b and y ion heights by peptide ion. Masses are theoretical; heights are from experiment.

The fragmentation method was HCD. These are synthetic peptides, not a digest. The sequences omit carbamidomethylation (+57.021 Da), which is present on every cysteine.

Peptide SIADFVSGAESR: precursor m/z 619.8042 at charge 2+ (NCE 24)
1) 175.119(20) [y1]
2) 201.123(699) [b2]
3) 262.151(80) [y2]
4) 272.160(190) [b3]
5) 387.187(200) [b4]
6) 391.194(70) [y3]
7) 426.714(40) [y8(2+)]
8) 462.231(50) [y4]
9) 519.252(350) [y5]
10) 519.746(80) [y10(2+)]
11) 534.256(140) [b5]
12) 576.288(20) [y11(2+)]
13) 606.284(999) [y6]
14) 633.324(80) [b6]
15) 705.353(490) [y7]
16) 720.356(30) [b7]
17) 852.421(220) [y8]
18) 967.448(250) [y9]
19) 1038.485(579) [y10]

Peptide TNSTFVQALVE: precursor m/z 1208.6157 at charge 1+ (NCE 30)
1) 216.098(390) [b2]
2) 303.130(320) [b3]
3) 404.178(260) [b4]
4) 551.246(619) [b5]
5) 559.309(420) [y5]
6) 650.314(539) [b6]
7) 778.373(320) [b7]
8) 849.410(999) [b8]
9) 962.494(340) [b9]

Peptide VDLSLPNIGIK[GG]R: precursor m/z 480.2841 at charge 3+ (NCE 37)
1) 175.119(150) [y1]
2) 215.103(220) [b2]
3) 265.674(20) [y3(2+)]
4) 328.187(40) [b3]
5) 350.727(10) [y5(2+)]
6) 415.219(50) [b4]
7) 417.257(140) [y2]
8) 456.275(240) [y7(2+)]
9) 512.817(20) [y8(2+)]
10) 528.303(30) [b5]
11) 530.341(160) [y3]
12) 587.362(999) [y4]
13) 700.446(310) [y5]
14) 814.489(320) [y6]
15) 911.542(769) [y7]
16) 1024.626(30) [y8]
17) 1111.658(40) [y9]

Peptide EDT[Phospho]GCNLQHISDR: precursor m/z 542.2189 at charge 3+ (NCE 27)
1) 175.119(150) [y1]
2) 245.077(110) [b2]
3) 290.146(20) [y2]
4) 314.164(230) [y5(2+)]
5) 377.178(250) [y3]
6) 378.193(160) [y6(2+)]
7) 426.091(40) [b3]
8) 434.735(330) [y7(2+)]
9) 490.262(250) [y4]
10) 491.757(889) [y8(2+)]
11) 571.772(969) [y9(2+)]
12) 600.283(999) [y10(2+)]
13) 627.321(360) [y5]
14) 690.790(40) [y11(2+)]
15) 748.303(30) [y12(2+)]
16) 755.379(120) [y6]
17) 868.464(40) [y7]
18) 982.506(20) [y8]

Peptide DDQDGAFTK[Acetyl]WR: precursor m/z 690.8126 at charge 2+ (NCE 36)
1) 175.119(300) [y1]
2) 231.061(310) [b2]
3) 359.120(140) [b3]
4) 361.198(330) [y2]
5) 474.147(50) [b4]
6) 531.168(20) [b5]
7) 531.304(310) [y3]
8) 602.205(20) [b6]
9) 632.352(689) [y4]
10) 779.420(999) [y5]
11) 850.457(290) [y6]
12) 907.478(969) [y7]
13) 1022.505(669) [y8]
14) 1150.564(40) [y9]

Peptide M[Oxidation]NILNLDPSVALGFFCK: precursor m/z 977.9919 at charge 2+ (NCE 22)
1) 147.113(30) [y1]
2) 262.086(400) [b2]
3) 307.143(110) [y2]
4) 375.170(999) [b3]
5) 454.212(210) [y3]
6) 488.254(420) [b4]
7) 601.280(60) [y4]
8) 602.297(270) [b5]
9) 658.302(310) [y5]
10) 715.381(500) [b6]
11) 771.386(140) [y6]
12) 790.911(20) [y14(2+)]
13) 830.408(559) [b7]
14) 842.423(310) [y7]
15) 847.453(30) [y15(2+)]
16) 941.491(30) [y8]
17) 1014.492(20) [b9]
18) 1028.523(30) [y9]
19) 1113.561(90) [b10]
20) 1125.576(879) [y10]
21) 1184.598(50) [b11]
22) 1240.603(599) [y11]
23) 1297.682(70) [b12]
24) 1353.687(200) [y12]
25) 1354.703(170) [b13]
26) 1467.730(360) [y13]
27) 1501.772(50) [b14]
28) 1580.814(290) [y14]
29) 1648.840(20) [b15]
30) 1693.898(30) [y15]
31) 1808.871(10) [b16]

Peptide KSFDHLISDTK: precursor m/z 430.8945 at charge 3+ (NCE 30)
1) 147.113(270) [y1]
2) 216.134(20) [b2]
3) 248.160(999) [y2]
4) 308.148(140) [b5(2+)]
5) 363.187(50) [y3]
6) 364.690(100) [b6(2+)]
7) 407.227(110) [y7(2+)]
8) 421.232(30) [b7(2+)]
9) 450.219(300) [y4]
10) 464.740(80) [y8(2+)]
11) 478.230(110) [b4]
12) 522.261(110) [b9(2+)]
13) 538.275(70) [y9(2+)]
14) 563.304(370) [y5]
15) 572.785(60) [b10(2+)]
16) 581.791(310) [y10(2+)]
17) 615.289(370) [b5]
18) 676.388(160) [y6]
19) 728.373(140) [b6]
20) 813.446(40) [y7]
21) 841.457(10) [b7]
22) 928.473(40) [y8]